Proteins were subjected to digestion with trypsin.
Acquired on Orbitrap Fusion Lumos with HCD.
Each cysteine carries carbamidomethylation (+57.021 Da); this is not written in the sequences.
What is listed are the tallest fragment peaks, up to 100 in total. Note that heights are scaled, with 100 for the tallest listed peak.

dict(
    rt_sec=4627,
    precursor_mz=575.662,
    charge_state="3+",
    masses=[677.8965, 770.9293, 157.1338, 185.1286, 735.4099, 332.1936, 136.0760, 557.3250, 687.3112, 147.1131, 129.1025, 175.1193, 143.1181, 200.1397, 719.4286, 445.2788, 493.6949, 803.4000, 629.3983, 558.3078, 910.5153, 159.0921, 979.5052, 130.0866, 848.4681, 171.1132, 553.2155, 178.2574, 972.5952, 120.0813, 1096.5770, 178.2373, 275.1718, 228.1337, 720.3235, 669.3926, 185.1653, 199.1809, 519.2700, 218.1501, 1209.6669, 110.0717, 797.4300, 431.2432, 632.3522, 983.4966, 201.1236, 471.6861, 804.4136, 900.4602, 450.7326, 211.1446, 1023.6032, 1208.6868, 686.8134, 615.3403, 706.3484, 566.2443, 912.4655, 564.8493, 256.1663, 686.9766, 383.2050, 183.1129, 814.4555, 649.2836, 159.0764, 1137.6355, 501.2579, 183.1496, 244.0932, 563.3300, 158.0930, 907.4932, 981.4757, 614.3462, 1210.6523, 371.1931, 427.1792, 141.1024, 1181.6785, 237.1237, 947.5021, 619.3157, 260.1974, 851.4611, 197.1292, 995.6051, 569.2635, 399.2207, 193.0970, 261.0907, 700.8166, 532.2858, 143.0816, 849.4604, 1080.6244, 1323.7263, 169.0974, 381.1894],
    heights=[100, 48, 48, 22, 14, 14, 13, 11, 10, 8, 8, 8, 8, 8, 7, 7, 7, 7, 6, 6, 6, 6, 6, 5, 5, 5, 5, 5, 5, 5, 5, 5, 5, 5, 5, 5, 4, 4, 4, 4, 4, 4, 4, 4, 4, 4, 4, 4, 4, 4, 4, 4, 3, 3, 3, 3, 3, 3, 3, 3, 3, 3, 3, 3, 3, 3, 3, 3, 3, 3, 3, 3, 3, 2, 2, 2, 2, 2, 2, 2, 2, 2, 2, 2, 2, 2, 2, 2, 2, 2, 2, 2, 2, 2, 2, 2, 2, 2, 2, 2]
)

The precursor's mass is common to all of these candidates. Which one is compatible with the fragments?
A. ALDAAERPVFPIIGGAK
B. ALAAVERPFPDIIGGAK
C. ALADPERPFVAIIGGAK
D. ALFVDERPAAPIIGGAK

ALADPERPFVAIIGGAK, listed as C.

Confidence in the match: 99%
Peak assignments:
mz,ion
120.0813,imm F
129.1025,y1-H2O
130.0866,y1-NH3
143.1181,int. VA-CO
147.1131,y1
157.1338,a2
171.1132,int. VA
185.1286,b2
200.1397,y2-H2O
201.1236,y2-NH3
218.1501,y2
228.1337,int. IGG
256.1663,b3
275.1718,y3
332.1936,y4
371.1931,b4
383.2050,int. PER
445.2788,y5
564.8493,y11²⁺
629.3983,y7
677.8965,y13²⁺
735.4099,y14²⁺
770.9293,y15²⁺
972.5952,y10
979.5052,b9-H2O
1096.5770,b10